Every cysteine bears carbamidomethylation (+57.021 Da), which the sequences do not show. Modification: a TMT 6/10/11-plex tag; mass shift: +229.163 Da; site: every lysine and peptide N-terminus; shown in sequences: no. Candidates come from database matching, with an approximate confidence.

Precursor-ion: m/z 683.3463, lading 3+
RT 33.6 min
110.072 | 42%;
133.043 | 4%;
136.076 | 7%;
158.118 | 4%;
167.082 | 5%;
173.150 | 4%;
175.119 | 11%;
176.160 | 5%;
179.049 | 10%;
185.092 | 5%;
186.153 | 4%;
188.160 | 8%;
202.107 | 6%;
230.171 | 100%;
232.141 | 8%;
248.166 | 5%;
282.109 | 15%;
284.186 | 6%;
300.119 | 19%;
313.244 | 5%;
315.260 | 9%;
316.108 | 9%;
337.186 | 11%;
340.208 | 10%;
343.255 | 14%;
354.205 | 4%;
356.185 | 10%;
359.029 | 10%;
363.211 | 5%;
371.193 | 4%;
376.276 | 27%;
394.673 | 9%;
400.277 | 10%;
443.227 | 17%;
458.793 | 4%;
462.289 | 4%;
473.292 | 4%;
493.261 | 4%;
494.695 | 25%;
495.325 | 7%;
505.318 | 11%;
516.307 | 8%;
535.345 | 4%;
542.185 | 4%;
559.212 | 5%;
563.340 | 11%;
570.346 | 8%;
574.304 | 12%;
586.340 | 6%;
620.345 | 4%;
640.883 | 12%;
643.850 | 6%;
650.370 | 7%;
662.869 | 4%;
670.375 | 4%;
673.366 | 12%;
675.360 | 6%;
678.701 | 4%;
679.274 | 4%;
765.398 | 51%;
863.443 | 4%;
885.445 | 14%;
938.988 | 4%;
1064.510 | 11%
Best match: IGYSDPSDVPDKHC
Probability correct: 99%
Chemical formula: C83[13C]8H140N20[15N]2O29S; Monoisotopic mass: 2047.0086 Da; Error: +4.1 ppm; Share of listed intensity explained: 56%; Backbone bonds with an ion: 10 of 13; Protein: Titin (Ttn, A2ASS6); Location: 21459-21472; Residues the ladder does not order: P6-D8, P10-D11
Fragment ions: 230.17 whole tag, 765.40 b5, 110.07 Imm-H, 300.12 SDP internal, 443.23 y5++, 282.11 SDP-H2O internal, 885.45 y5, 343.26 b1, 673.37 y3, 1064.51 b8, 563.34 b3, 337.19 y3++, 400.28 b2, 179.05 y1, 316.11 y2, 315.26 a1, 570.35 PDK internal, 650.37 b4, 136.08 Imm-Y, 133.04 Imm-C(cam), 535.35 a3

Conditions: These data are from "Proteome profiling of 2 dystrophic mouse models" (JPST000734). Sample: Mus musculus. Conditions of this sample: strain: C57BL/6 background; material: tibialis anterior muscle; health: mixed: healthy and Duchenne muscular dystrophy models; time: 80 weeks of age; multiplexed genotypes: wild type, mdx, mdx52 (3 mice each); fraction: IEF fraction 35. Proteins were proteolysed with trypsin. Run on Q Exactive, fragmented with HCD.